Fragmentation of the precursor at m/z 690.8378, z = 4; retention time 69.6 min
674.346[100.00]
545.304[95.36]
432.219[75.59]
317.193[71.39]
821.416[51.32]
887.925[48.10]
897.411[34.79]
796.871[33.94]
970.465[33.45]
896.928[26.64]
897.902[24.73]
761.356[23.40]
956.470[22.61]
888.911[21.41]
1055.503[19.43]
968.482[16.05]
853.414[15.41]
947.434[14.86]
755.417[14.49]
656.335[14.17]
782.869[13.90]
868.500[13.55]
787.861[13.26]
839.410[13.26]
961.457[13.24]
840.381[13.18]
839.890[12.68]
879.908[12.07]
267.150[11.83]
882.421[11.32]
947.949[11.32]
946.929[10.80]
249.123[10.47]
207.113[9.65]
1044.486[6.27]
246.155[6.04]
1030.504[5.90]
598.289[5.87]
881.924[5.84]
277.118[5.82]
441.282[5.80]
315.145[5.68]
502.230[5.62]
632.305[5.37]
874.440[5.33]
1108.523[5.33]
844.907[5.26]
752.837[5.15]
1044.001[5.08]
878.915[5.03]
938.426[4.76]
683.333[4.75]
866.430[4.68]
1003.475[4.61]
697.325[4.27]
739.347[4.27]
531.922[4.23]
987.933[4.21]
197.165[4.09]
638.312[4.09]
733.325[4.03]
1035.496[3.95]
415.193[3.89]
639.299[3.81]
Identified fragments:
- 246.16: y2
- 249.12: internal FE-CO
- 277.12: internal FE
- 315.15: internal QW
- 317.19: y3
- 415.19: y4-NH3
- 432.22: y4
- 441.28: b4
- 545.30: y5
- 656.34: y6-H2O
- 674.35: y6
- 752.84: b13-NH3^2
- 755.42: b6
- 761.36: b13^2
- 787.86: b14-H2O^2
- 796.87: b14^2
- 821.42: y7
- 844.91: b15-NH3^2
- 853.41: b15^2
- 868.50: b7
- 887.93: b16-H2O^2
- 896.93: b16^2
- 946.93: y17^2
- 947.43: y17^2 M+1
- 961.46: b17-H2O^2
- 968.48: y8
- 970.47: b17^2
- 1003.48: y18^2
- 1035.50: b18-NH3^2
- 1044.00: b18^2
- 1055.50: y9
- 1108.52: b19^2
Candidate: KIAQWQLVDSNAEALSFFELDAAR plus a calcium ion in place of two protons (+37.947 Da), site not determined (fairly high, 90%)
Precursor neutral mass: 2759.322 Da

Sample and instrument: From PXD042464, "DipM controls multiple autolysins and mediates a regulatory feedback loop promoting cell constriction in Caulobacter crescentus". Sample source (organism): Caulobacter vibrioides. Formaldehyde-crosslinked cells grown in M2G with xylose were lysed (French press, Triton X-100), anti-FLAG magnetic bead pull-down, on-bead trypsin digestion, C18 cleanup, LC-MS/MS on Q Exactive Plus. The proteins were cleaved with trypsin. Data were collected with HCD fragmentation on Q Exactive Plus.